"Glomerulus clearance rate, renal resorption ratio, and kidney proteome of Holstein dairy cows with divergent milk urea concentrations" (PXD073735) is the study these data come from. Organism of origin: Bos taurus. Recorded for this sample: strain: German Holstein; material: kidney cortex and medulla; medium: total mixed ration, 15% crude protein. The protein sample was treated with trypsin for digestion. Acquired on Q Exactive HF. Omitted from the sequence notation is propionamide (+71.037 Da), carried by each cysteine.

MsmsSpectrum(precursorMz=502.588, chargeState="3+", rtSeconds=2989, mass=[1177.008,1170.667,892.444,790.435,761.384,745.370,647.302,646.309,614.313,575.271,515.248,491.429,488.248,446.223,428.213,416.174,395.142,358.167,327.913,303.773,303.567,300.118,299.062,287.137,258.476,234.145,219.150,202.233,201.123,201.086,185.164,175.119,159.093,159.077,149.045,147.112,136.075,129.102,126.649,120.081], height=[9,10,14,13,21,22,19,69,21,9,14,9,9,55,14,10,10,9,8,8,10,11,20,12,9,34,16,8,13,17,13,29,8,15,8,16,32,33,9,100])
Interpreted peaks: y1 +K = 147.112; y2 +S = 234.145; y4 +PD = 446.223; y5 +E = 575.271; y6 +A = 646.309; y7 +V = 745.370; y8 +F = 892.444; b2 +TG = 159.077; b3 +Q = 287.137; b4 +E = 416.174; b5 +V = 515.248; b6 +V = 614.313; b7 +F = 761.384; y1-H2O = 129.102; y4-H2O = 428.213; internal AE = 201.086; internal PDS = 300.118; imm(F) = 120.081
Shortlist:
- TGQEVVFVAEPDSK: high, 99%
Calculated monoisotopic mass: 1504.7409 Da
Explained intensity: 64%
Backbone bonds with an ion: 11 of 13
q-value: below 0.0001
Organism: Bos taurus